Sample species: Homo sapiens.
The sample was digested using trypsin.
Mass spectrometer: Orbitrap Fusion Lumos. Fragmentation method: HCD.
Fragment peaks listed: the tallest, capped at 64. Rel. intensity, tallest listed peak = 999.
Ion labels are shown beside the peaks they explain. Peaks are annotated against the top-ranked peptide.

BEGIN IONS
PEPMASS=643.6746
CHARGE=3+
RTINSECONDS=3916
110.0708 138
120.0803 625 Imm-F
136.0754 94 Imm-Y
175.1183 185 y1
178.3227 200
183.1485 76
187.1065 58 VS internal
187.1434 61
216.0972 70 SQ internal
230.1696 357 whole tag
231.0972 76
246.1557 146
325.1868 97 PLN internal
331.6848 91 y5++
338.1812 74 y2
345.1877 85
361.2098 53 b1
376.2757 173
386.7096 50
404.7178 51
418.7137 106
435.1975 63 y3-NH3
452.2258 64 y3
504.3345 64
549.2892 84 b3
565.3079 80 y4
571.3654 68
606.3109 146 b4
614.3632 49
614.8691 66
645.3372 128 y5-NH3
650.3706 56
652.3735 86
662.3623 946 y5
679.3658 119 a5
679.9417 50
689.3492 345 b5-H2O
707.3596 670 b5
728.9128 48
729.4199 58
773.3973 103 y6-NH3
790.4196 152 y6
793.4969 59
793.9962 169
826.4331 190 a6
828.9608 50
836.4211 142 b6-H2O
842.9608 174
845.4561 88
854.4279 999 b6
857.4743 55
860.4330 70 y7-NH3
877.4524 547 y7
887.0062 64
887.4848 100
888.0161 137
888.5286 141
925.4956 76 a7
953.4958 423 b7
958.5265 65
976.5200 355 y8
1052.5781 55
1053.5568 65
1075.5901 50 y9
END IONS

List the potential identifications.
[TMT6plex]-MSTGTFVVSQPLNYR - 99%

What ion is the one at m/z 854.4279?
The signal at m/z 854.4279 corresponds to b6, namely the first 6 residues (MSTGTF), charge 1+.

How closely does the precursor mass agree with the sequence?
The theoretical value, m/z 643.6749, yields a relative error of -0.5 ppm.

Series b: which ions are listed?
b1, b3, b4, b5, b6 and b7.

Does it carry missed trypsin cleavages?
Missed cleavages: none.